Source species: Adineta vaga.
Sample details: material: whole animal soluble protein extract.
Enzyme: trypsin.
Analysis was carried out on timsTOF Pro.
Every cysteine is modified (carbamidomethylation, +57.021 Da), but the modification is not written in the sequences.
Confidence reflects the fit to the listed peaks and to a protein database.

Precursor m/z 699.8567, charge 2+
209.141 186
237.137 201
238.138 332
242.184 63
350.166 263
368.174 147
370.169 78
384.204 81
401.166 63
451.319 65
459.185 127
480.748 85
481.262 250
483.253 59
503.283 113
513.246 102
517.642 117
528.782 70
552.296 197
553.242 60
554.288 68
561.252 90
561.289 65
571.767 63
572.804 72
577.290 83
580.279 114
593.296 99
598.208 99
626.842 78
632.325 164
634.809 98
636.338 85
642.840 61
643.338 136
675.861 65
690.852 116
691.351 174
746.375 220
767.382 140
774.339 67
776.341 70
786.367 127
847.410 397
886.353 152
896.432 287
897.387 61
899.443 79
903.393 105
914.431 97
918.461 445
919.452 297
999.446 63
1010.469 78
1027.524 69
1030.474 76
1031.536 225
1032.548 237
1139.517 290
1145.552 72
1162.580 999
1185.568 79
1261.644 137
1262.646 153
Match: not identified